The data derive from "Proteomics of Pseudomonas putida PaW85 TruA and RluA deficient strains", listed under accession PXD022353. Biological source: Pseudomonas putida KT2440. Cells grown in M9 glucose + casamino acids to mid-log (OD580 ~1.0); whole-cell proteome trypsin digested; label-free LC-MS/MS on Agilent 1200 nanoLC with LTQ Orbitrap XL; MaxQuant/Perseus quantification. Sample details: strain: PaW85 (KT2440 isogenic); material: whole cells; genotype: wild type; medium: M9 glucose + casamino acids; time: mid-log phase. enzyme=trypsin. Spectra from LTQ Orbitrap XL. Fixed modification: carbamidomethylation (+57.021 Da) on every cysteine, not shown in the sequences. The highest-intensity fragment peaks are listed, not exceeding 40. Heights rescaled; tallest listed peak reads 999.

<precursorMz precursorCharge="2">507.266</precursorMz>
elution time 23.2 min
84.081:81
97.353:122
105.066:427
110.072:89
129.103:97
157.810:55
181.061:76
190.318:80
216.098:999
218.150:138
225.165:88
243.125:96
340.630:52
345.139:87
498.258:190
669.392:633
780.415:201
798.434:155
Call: SQEPPKEAK, probability 90%
Chemical formula: C43H72N12O16
Calculated mass: 1012.5189 Da
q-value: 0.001
Taxon: Pseudomonas putida
Fragment assignments:
84.081,K-NH3 immonium
129.103,y1-H2O
216.098,b2
218.150,y2
345.139,b3
498.258,p-H2O++
669.392,y6
780.415,y7-H2O
798.434,y7